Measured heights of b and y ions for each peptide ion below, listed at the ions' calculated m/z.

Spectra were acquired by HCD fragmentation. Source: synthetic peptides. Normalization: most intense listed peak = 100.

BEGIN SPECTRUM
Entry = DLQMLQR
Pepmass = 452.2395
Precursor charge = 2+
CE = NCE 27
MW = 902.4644
m/z           norm. int.    annotation
175.119       15.5          y1
229.118       28.6          b2
303.178       19.5          y2
338.184       7.1           y5^2
357.177       19.1          b3
394.726       1.8           y6^2
416.262       34.0          y3
488.217       4.9           b4
547.302       87.5          y4
601.301       0.9           b5
675.361       100.0         y5
END SPECTRUM

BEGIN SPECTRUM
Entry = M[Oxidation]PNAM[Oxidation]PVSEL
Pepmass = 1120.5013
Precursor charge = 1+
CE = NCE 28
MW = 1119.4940
m/z           norm. int.    annotation
245.095       9.4           b2
348.177       5.2           y3
359.138       6.6           b3
430.175       34.2          b4
544.298       94.0          y5
577.211       100.0         b5
674.264       2.1           b6
691.333       21.6          y6
762.370       7.1           y7
773.332       22.7          b7
860.364       6.7           b8
876.413       3.0           y8
973.466       5.5           y9
989.407       11.7          b9
END SPECTRUM

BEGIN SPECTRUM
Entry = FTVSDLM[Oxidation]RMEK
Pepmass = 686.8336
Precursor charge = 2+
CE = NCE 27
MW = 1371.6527
m/z           norm. int.    annotation
147.113       31.2          y1
249.123       59.8          b2
513.241       38.9          y8^2
562.776       100.0         y9^2
613.299       64.6          y10^2
710.332       23.5          y5
823.416       33.0          y6
938.443       26.1          y7
1025.475      92.2          y8
1124.544      58.6          y9
1225.592      11.5          y10
1226.554      21.8          b10
END SPECTRUM

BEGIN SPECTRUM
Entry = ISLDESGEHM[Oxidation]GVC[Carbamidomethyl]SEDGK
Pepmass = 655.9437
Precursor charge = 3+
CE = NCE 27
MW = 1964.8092
m/z           norm. int.    annotation
147.113       1.9           y1
201.123       33.5          b2
204.134       13.6          y2
319.161       4.4           y3
429.234       3.5           b4
448.204       1.4           y4
484.720       0.7           b9^2
535.236       2.4           y5
558.277       0.9           b5
568.229       3.2           y10^2
632.750       1.2           y11^2
661.261       6.9           y12^2
695.266       4.6           y6
704.777       18.2          y13^2
769.298       20.8          y14^2
794.335       1.2           y7
826.812       54.1          y15^2
851.356       16.3          y8
883.354       75.7          y16^2
926.870       100.0         y17^2
998.392       2.8           y9
1135.451      2.6           y10
END SPECTRUM

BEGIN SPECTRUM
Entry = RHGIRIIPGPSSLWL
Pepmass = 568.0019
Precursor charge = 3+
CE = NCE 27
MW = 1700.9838
m/z           norm. int.    annotation
132.102       12.6          y1
318.181       13.3          y2
367.233       0.5           b6^2
423.775       2.9           b7^2
500.812       3.2           b9^2
592.854       1.7           b11^2
636.370       18.2          b12^2
692.912       100.0         b13^2
702.382       0.6           y6
785.952       32.5          b14^2
856.456       0.5           y8
END SPECTRUM

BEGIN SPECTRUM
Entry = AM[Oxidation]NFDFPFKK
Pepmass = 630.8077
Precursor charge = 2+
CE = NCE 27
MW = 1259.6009
m/z           norm. int.    annotation
147.113       24.5          y1
219.080       61.5          b2
275.208       15.4          y2
333.123       25.6          b3
422.276       7.8           y3
464.750       1.6           y7^2
480.191       13.3          b4
519.329       57.3          y4
521.771       15.9          y8^2
595.218       15.1          b5
595.289       31.2          y9^2
666.397       55.9          y5
742.286       10.7          b6
781.424       43.2          y6
839.339       1.9           b7
928.493       31.5          y7
986.408       4.3           b8
1042.536      100.0         y8
1114.503      3.6           b9
1189.571      0.9           y9
END SPECTRUM

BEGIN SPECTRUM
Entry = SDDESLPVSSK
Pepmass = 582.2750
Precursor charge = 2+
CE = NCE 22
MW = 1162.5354
m/z           norm. int.    annotation
147.113       8.7           y1
203.066       36.4          b2
234.145       7.9           y2
318.093       27.1          b3
321.177       22.4          y3
420.245       6.0           y4
447.136       26.0          b4
481.245       13.2          y9^2
517.298       100.0         y5
534.168       12.8          b5
630.382       29.0          y6
647.252       19.8          b6
717.414       60.2          y7
846.457       15.6          y8
961.484       32.7          y9
END SPECTRUM

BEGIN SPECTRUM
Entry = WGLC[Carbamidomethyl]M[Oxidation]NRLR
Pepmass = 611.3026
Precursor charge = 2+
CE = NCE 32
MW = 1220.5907
m/z           norm. int.    annotation
175.119       100.0         y1
244.108       63.2          b2
288.203       22.3          y2
357.192       14.6          b3
433.210       5.6           y6^2
444.304       4.8           y3
489.752       5.8           y7^2
517.223       5.7           b4
518.263       7.3           y8^2
865.413       5.8           y6
934.402       10.0          b7
END SPECTRUM